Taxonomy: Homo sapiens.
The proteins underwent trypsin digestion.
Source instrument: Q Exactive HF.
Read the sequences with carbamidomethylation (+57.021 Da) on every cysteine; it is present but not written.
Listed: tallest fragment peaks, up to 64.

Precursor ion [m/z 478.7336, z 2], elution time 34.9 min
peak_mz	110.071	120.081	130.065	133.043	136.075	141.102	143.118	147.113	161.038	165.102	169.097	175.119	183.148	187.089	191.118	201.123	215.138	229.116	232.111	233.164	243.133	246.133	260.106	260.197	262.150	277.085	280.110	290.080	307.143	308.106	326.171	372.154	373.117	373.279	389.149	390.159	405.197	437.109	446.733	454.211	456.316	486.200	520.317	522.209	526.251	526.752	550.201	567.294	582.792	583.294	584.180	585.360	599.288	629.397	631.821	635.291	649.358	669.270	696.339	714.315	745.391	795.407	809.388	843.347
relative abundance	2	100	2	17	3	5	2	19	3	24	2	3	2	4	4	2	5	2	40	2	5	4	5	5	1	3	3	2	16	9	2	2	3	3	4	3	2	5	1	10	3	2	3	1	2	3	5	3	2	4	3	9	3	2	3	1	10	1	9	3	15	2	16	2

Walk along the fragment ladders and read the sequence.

The precursor's neutral mass is 955.453 Da, given m/z 478.7336 and charge 2+.

y ions read from the C-terminal end; the starting point is water plus a proton (19.018):
y1 147.113: +128.095 = K
y2 260.197: +113.084 = L/I
y3 373.279: +113.082 = L/I
y4 520.317: +147.038 = M(+15.99)
y5 649.358: +129.041 = E
y6 809.388: +160.030 = C(+57.02)
Beyond the last y ion, up to the whole peptide (MH+): 147.07 = F

We read the b series from the N-terminus, starting from a proton (1.007):
b2 308.106: +307.099 = a gap, perhaps C(+57.02) + F
b4 584.180: +276.074 = a gap, perhaps E + M(+15.99)
From the final b ion to the full peptide (MH+, water subtracted): 354.27 = a stretch that the mass alone does not identify

FCEM(ox)LIK is the matched peptide, and its calculated mass is 955.451 Da. Telling L from I takes more than these masses.

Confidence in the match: firm, 99%
Fragment assignments: 147.113 (y1); 260.197 (y2); 373.279 (y3); 520.317 (y4); 649.358 (y5); 809.388 (y6); 405.197 (y6^2); 308.106 (b2); 584.180 (b4); 456.316 (y4-CH4SO); 585.360 (y5-CH4SO); 745.391 (y6-CH4SO); 280.110 (a2); 446.733 (parent-CH4SO^2); 550.201 (internal CEM(ox)L); 120.081 (Imm-F); 133.043 (Imm-C(cam))